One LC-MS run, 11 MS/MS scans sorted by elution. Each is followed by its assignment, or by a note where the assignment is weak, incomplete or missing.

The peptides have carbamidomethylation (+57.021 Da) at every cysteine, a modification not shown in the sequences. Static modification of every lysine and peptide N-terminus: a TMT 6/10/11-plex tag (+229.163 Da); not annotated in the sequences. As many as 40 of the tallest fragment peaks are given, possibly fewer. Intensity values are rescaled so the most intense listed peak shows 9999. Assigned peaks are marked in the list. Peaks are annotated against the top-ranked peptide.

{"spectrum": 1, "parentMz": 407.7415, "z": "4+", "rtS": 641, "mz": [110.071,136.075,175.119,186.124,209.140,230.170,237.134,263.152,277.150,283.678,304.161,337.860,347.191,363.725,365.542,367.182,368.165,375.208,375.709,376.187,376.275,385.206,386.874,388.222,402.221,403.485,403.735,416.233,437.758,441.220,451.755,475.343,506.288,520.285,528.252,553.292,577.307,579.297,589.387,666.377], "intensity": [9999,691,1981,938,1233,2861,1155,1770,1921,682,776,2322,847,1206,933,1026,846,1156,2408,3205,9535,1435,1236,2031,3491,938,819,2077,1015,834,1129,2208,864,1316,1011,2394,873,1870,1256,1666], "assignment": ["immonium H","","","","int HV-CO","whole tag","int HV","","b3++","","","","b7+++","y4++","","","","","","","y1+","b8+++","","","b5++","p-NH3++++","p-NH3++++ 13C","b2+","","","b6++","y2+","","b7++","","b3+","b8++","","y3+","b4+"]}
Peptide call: GEHLHVHNVK
Match confidence: 0.99
Other candidates: none close

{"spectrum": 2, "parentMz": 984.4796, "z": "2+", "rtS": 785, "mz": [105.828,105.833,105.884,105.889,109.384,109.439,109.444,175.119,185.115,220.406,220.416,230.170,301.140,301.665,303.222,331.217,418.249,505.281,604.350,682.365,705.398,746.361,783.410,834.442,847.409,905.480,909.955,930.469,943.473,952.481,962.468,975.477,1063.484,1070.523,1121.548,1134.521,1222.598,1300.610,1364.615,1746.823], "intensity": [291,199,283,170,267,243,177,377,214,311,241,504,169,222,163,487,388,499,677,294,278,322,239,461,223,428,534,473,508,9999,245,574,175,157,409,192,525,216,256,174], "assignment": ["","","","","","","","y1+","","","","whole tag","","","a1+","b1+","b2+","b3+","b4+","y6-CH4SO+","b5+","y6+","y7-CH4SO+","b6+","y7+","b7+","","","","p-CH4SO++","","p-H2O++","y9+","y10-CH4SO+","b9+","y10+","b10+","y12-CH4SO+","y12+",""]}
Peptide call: TSSVTEASETPAQM(+15.99)QR
Match confidence: 0.99
Other candidates: none close

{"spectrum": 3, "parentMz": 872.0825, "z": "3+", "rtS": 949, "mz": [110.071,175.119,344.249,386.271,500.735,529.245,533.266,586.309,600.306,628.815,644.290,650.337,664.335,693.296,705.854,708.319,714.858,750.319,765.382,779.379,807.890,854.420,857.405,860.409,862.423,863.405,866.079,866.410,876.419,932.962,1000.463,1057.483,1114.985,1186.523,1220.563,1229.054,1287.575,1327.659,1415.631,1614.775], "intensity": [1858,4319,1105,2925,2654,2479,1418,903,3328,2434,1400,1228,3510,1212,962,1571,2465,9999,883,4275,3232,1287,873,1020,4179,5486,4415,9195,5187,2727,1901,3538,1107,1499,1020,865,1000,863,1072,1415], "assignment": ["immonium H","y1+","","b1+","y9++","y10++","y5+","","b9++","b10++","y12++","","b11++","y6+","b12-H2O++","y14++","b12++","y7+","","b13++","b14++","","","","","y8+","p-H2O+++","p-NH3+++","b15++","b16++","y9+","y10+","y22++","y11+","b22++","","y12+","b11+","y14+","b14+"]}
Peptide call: RPGEALGCEGATEGHLGCGTAER
Match confidence: 0.99
Other candidates: none close

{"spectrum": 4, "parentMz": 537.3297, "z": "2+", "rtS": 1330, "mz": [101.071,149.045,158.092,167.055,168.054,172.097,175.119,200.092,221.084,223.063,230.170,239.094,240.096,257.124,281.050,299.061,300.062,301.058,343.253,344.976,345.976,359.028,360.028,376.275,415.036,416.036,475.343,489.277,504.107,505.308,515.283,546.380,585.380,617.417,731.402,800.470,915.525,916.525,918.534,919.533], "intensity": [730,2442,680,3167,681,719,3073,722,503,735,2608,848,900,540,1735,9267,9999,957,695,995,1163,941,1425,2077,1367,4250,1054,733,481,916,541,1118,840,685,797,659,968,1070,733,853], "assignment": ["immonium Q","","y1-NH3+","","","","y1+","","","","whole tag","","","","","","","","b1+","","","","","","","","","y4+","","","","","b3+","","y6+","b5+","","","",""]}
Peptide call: IIEQSVR
Match confidence: 0.90
Other candidates: none close

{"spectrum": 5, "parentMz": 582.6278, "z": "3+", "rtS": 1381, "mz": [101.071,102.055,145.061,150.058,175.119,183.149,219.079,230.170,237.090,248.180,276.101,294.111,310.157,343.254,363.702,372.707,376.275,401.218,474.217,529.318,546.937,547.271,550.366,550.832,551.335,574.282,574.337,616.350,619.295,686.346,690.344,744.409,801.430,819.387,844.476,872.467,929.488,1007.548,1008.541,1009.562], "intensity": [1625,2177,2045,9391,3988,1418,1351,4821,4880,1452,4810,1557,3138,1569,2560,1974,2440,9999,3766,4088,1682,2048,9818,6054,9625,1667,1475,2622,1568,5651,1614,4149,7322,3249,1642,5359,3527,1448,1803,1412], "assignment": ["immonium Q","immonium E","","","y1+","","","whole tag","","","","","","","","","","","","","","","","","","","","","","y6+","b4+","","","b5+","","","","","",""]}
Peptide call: NQM(+15.99)AELQPIGEDR
Match confidence: 0.90
Other candidates: none close

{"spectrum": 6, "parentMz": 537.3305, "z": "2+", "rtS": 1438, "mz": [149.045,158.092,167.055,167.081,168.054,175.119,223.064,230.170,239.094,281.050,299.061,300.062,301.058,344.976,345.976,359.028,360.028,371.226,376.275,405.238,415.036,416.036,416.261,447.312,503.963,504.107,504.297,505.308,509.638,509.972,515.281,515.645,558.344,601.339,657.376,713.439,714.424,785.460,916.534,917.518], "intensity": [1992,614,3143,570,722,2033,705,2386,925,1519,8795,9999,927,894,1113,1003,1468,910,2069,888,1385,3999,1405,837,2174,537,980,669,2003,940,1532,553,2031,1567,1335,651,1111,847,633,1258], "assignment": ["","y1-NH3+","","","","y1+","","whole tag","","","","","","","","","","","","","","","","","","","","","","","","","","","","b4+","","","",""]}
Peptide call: QIIEVSR
Match confidence: 0.90
Other candidates: none close

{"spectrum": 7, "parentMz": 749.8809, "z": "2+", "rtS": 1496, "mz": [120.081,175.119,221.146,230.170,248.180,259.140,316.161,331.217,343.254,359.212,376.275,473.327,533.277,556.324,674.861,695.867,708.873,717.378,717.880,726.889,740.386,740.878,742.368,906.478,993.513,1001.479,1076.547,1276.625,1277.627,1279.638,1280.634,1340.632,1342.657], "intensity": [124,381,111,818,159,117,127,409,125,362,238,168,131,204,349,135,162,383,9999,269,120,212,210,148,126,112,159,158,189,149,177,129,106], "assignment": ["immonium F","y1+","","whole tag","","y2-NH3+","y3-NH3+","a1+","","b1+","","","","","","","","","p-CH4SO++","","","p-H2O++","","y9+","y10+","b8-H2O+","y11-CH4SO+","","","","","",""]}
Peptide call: EM(+15.99)SAANLGFGTR
Match confidence: 0.90
Other candidates: none close

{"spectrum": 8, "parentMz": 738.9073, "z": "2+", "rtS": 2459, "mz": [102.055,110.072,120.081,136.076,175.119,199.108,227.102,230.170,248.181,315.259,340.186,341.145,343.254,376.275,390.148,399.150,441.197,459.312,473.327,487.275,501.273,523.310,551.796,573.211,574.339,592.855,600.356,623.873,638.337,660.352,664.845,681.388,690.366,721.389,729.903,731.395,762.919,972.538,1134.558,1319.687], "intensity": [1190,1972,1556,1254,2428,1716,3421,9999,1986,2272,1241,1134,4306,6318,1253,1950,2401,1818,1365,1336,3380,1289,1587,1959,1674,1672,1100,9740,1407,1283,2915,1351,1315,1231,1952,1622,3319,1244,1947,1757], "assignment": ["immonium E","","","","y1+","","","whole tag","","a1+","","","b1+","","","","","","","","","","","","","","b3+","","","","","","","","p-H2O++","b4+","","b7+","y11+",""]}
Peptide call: IQEMLGAVGSSR
Match confidence: 0.90
Other candidates: none close

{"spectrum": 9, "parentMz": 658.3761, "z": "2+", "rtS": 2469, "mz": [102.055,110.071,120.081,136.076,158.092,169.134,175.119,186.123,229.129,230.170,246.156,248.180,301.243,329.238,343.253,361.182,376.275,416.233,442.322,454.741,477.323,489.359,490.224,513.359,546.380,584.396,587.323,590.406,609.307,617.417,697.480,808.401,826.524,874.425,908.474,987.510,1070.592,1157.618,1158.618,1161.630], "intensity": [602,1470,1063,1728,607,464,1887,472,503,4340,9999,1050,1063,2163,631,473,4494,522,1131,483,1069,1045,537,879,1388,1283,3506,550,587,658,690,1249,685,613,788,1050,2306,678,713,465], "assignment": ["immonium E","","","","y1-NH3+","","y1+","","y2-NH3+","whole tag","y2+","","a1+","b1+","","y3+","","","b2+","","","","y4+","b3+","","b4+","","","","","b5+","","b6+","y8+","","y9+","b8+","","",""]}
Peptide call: VLAALEEDAR
Match confidence: 0.99
Other candidates: none close

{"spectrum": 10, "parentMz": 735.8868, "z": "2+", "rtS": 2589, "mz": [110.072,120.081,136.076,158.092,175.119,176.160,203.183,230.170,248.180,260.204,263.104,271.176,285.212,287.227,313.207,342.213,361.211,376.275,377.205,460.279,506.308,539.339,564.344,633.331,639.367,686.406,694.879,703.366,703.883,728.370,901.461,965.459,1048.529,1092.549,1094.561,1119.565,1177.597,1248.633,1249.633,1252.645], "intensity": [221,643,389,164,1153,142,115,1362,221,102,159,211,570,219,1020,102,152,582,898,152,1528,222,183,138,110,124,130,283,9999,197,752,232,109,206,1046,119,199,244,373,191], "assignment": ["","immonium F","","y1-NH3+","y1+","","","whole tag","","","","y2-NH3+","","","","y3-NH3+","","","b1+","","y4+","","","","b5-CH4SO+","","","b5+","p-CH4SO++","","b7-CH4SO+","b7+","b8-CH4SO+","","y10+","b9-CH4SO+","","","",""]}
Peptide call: M(+15.99)PASAFDFALR
Match confidence: 0.90
Other candidates: none close

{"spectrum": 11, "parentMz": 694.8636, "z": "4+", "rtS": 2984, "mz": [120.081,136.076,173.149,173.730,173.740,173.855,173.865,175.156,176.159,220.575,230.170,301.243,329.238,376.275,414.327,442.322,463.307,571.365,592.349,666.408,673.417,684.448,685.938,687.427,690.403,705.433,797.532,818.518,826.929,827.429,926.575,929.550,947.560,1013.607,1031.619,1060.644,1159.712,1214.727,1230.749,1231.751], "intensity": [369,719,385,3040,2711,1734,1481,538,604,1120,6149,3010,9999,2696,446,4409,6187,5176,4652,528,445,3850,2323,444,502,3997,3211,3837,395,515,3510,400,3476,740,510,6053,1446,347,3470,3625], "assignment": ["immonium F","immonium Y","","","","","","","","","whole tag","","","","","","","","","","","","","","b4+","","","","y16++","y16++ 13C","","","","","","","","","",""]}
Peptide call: ALEFVGYDGPLDRPAGDLPFGGQR
Match confidence: 0.60
Other candidates: SLRELEGDTDFCDAM(+15.99)GKK selected as M+1, 0.15
More than one peptide fits the precursor and some of the fragments.
Probable co-eluting peptide: VIELLESK (2+), giving 376.275 [y1+], 442.322 [b2+], 463.307 [y2+], 571.365 [b3+], 592.349 [y3+], 684.448 [b4+], 705.433 [y4+], 797.532 [b5+], 818.518 [y5+], 926.575 [b6+], 947.560 [y6+], 1013.607 [b7+], 1060.644 [y7+]

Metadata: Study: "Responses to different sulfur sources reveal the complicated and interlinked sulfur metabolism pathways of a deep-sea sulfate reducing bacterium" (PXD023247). The sample was obtained from Oceanidesulfovibrio marinus. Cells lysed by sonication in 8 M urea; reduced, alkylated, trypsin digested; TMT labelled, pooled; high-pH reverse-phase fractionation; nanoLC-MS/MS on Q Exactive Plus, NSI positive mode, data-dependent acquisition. Recorded for this sample: run type: fraction series; strain: CS1; material: cells. The proteins had been digested by trypsin. Fragment spectra were generated by HCD and measured on Q Exactive Plus.